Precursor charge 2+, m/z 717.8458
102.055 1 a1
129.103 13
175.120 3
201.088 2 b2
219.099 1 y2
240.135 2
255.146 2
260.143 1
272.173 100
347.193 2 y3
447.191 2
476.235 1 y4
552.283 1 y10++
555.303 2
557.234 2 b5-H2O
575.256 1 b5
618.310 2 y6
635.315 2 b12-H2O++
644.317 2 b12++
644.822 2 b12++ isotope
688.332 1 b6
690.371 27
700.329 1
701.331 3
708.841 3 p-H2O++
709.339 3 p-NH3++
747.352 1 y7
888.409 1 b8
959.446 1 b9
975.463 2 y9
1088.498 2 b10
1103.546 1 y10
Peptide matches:
  EAMKDIEAAEKAE 0.99
Chemical formula: C59H99N15O24S
Monoisotopic mass: 1433.6708 Da
Error: +4.3 ppm
Precursor neutral mass: 1433.677 Da
Order not fixed by the main ion series: E1-A2

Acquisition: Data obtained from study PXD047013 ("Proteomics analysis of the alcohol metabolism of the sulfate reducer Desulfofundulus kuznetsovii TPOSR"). The analysed material came from Desulfofundulus sp. TPOSR. Sample details: strain: TPOSR (DSM 110707); genome: GCF_011393055.1; material: cells; treatment: lactate (20 mM) as electron donor; time: mid-exponential phase. Proteolytic enzyme: trypsin. Fragmentation was carried out by HCD, with Orbitrap Exploris 480 as the instrument.